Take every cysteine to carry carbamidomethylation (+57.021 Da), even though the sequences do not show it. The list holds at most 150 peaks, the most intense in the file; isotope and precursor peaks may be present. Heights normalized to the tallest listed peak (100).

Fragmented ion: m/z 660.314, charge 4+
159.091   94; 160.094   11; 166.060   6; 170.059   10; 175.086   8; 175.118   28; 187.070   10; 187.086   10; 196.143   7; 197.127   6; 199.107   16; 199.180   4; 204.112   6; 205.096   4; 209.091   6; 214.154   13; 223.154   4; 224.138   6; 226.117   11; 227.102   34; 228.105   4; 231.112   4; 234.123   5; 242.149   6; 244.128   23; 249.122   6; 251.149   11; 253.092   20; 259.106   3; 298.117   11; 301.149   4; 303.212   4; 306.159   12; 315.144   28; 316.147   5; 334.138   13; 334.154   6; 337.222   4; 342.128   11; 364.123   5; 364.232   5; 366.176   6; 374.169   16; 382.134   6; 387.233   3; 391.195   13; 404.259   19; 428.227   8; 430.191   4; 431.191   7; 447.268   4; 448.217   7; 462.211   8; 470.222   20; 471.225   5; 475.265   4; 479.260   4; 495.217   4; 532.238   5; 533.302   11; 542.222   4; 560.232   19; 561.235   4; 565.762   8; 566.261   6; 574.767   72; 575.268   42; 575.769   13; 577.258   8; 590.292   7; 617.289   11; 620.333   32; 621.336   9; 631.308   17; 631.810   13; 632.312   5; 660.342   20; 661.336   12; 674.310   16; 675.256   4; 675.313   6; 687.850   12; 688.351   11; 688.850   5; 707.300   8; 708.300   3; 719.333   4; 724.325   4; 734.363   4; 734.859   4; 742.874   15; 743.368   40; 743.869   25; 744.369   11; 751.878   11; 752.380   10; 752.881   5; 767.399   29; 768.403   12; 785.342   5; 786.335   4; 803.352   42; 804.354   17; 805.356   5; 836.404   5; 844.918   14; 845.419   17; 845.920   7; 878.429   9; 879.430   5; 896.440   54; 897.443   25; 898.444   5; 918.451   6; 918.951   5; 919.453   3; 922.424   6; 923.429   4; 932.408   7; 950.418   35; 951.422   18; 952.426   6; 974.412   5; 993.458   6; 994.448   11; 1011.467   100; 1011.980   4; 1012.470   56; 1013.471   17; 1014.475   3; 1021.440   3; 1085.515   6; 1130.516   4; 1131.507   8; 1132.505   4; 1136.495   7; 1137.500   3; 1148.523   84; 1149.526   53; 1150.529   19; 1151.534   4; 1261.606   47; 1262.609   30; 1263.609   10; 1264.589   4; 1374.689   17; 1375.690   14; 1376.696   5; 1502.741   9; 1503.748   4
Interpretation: KDPEFGEFWQIIHDEFSETKR
Confidence: 99%
Formula: C121H172N30O37
Monoisotopic mass: 2637.2500 Da
Backbone bonds with an ion: 19 of 20
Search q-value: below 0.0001
Species: Flavobacterium johnsoniae
Precursor neutral mass: 2637.227 Da
Residues the ladder does not order: K1-D2
Annotation: Imm-W = 159.09; Imm-W 13C = 160.09; y(1) = 175.12; internal GE = 187.07; internal FG = 205.10; internal QI-CO = 214.15; internal IH-CO = 223.15; b(2)-H2O = 226.12; b(2)-NH3 = 227.10; b(2)-NH3 13C = 228.11; internal QI = 242.15; b(2) = 244.13; internal IH = 251.15; internal HD = 253.09; y(2) = 303.21; internal FW-CO = 306.16; internal WQ = 315.14; internal WQ 13C = 316.15; internal EFG = 334.14; internal FW = 334.15; internal DPE = 342.13; internal HDE-H2O = 364.12; internal IIH = 364.23; internal IHD = 366.18; internal PEF = 374.17; internal HDE = 382.13; y(3)-NH3 = 387.23; y(3) = 404.26; internal WQI = 428.23; internal PEFG = 431.19; internal FWQ = 462.21; b(4) = 470.22; b(4) 13C = 471.23; internal IIHD = 479.26; internal IHDE = 495.22; y(4) = 533.30; internal PEFGE = 560.23; internal PEFGE 13C = 561.24; y(9)-H2O^2+ = 565.76; y(9)-H2O^2+ 13C = 566.26; y(9)^2+ = 574.77; y(18)^4+ = 575.27; b(5) = 617.29; y(5) = 620.33; y(5) 13C = 621.34; y(10)^2+ = 631.31; y(10)^2+ 13C = 631.81; y(10)^2+ 13C2 = 632.31; b(6) = 674.31; b(6) 13C = 675.31; y(11)^2+ = 687.85; y(11)^2+ 13C = 688.35; y(11)^2+ 13C2 = 688.85; internal PEFGEF = 707.30; internal PEFGEF 13C = 708.30; y(12)-H2O^2+ = 742.87; y(12)-NH3^2+ = 743.37; y(12)-NH3^2+ 13C = 743.87; y(12)-NH3^2+ 13C2 = 744.37; y(12)^2+ = 751.88; y(12)^2+ 13C = 752.38; y(12)^2+ 13C2 = 752.88; y(6) = 767.40; y(6) 13C = 768.40; b(7)-H2O = 785.34; b(7) = 803.35; b(7) 13C = 804.35; b(7) 13C2 = 805.36; y(13)-NH3^2+ = 836.40; y(13)^2+ = 844.92; y(13)^2+ 13C = 845.42; y(13)^2+ 13C2 = 845.92; y(7)-H2O = 878.43; y(7)-H2O 13C = 879.43; y(7) = 896.44; y(7) 13C = 897.44; y(7) 13C2 = 898.44; y(14)^2+ = 918.45; y(14)^2+ 13C = 918.95; y(14)^2+ 13C2 = 919.45; a(8) = 922.42; a(8) 13C = 923.43; b(8)-H2O = 932.41; b(8) = 950.42; b(8) 13C = 951.42; b(8) 13C2 = 952.43; y(8)-H2O = 993.46; y(8)-NH3 = 994.45; y(8) = 1011.47; y(8) 13C = 1012.47; y(8) 13C2 = 1013.47; y(8) 13C3 = 1014.48; y(9)-H2O = 1130.52; y(9)-NH3 = 1131.51; y(9)-NH3 13C = 1132.51; b(9) = 1136.50; b(9) 13C = 1137.50; y(9) = 1148.52; y(9) 13C = 1149.53; y(9) 13C2 = 1150.53; y(9) 13C3 = 1151.53; y(10) = 1261.61; y(10) 13C = 1262.61; y(10) 13C2 = 1263.61; y(11) = 1374.69; y(11) 13C = 1375.69; y(11) 13C2 = 1376.70; y(12) = 1502.74; y(12) 13C = 1503.75

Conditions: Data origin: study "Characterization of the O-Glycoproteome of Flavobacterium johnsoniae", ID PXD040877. Organism(s): Flavobacterium johnsoniae UW101. The sample was digested using trypsin. The instrument was Orbitrap Fusion Lumos.